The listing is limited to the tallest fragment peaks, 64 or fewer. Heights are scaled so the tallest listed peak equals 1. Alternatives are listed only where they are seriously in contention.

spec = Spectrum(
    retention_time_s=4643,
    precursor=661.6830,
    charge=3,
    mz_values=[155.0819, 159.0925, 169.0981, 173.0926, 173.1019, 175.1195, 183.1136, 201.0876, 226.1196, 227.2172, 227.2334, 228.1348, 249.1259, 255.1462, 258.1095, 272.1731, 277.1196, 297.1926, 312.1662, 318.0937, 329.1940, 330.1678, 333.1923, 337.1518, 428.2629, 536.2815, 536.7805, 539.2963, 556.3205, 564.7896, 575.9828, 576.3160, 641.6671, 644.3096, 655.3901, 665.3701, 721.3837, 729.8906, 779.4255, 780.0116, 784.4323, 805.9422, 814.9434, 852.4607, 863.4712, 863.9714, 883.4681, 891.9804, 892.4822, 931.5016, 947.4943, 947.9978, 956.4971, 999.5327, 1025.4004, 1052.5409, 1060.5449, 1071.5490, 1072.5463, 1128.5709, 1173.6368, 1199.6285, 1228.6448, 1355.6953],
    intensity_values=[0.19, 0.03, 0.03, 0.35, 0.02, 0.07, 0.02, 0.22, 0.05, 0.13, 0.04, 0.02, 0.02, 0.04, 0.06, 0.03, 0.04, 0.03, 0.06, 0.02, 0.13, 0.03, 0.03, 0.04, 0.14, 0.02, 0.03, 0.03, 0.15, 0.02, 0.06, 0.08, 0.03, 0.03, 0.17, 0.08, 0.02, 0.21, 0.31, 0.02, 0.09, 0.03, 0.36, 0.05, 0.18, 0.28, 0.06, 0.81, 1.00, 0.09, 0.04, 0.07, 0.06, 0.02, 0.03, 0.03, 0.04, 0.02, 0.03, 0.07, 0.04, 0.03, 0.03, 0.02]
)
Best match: AEGPAVERLEFEVQVGPR (0.99)
Mods: none
Elemental formula: C87H139N25O28
Calculated mass: 1982.0221 Da
Precursor mass error: +2.5 ppm
Share of listed intensity explained: 88%
Backbone bonds with an ion: 17 of 17
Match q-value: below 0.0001
Peak labels: y1 +R at 175.12; y2 +P at 272.17; y3 +G at 329.19; y4 +V at 428.26; y5 +Q at 556.32; y6 +V at 655.39; y7 +E at 784.43; y8 +F at 931.50; y9 +E at 1060.54; y10 +L at 1173.64; y11²⁺ +R at 665.37; y12²⁺ +E at 729.89; y13²⁺ +V at 779.43; y14²⁺ +A at 814.94; y15²⁺ +P at 863.47; y15³⁺ at 575.98; y16²⁺ +G at 891.98; y17²⁺ +E at 956.50; b2 +AE at 201.09; b3 +G at 258.11; b10 at 1052.54; y2-NH3 at 255.15; y3-NH3 at 312.17; y5-NH3 at 539.30; y12-NH3²⁺ at 721.38; y14-H2O²⁺ at 805.94; y16-NH3²⁺ at 883.47; y17-H2O²⁺ at 947.49; y17-NH3²⁺ at 948.00; b4-H2O at 337.15; a2 at 173.09; internal GP at 155.08; internal PA at 169.10; internal GPA at 226.12; internal VQ at 228.13; internal EF-CO at 249.13; internal EF at 277.12; y15³⁺ 13C at 576.32; y15²⁺ 13C at 863.97; y16²⁺ 13C at 892.48

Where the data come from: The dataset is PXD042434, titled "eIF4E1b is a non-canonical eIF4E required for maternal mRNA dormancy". The analysed material came from Danio rerio. Proteins were digested with trypsin. Fragmented by HCD.